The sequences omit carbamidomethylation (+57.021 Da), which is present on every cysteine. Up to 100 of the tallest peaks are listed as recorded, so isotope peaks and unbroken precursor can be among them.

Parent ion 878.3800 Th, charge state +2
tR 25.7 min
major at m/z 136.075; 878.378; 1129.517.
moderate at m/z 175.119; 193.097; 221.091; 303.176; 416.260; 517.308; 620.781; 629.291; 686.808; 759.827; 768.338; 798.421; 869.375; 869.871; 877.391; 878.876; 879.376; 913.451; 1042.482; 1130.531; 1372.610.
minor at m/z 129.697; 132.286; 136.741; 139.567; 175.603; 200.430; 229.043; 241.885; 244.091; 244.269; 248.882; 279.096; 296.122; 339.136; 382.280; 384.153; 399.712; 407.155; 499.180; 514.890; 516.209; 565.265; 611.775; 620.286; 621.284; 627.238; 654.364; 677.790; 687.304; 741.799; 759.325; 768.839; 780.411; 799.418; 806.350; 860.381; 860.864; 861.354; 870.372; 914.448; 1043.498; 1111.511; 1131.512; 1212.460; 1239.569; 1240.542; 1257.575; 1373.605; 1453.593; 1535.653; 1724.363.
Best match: GYYN(deam)QSEDGSHTLQR
Match confidence: moderate, 80%
Also possible: GYYN(deam)QSEDGSHTIQR [very low, 20%]
Measured neutral mass: 1754.745 Da
Matched peaks (first sequence):
  136.075 Y immonium
  175.119 y1
  193.097 a2
  221.091 b2
  244.091 internal N(deam)Q
  279.096 internal YN(deam)
  303.176 y2
  384.153 b3
  399.712 y7 2+
  407.155 internal YN(deam)Q
  416.260 y3
  499.180 b4
  517.308 y4
  565.265 y10 2+
  620.286 y11-H2O 2+
  620.781 y11-NH3 2+
  621.284 y11-NH3 2+ 13C
  627.238 b5
  629.291 y11 2+
  654.364 y5
  677.790 y12-H2O 2+
  686.808 y12 2+
  687.304 y12 2+ 13C
  759.325 y13-H2O 2+
  759.827 y13-NH3 2+
  768.338 y13 2+
  768.839 y13 2+ 13C
  780.411 y7-H2O
  798.421 y7
  799.418 y7 13C
  869.375 precursor-H2O 2+
  869.871 precursor-H2O 2+ 13C
  870.372 precursor-H2O 2+ 13C2
  878.378 precursor 2+
  878.876 precursor 2+ 13C
  879.376 precursor 2+ 13C2
  913.451 y8
  914.448 y8 13C
  1042.482 y9
  1111.511 y10-H2O
  1129.517 y10
  1239.569 y11-H2O
  1240.542 y11-NH3
  1257.575 y11
  1372.610 y12
  1373.605 y12 13C
  1453.593 b13
  1535.653 y13

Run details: The analysed material came from Homo sapiens. Ion dissociation was performed by HCD.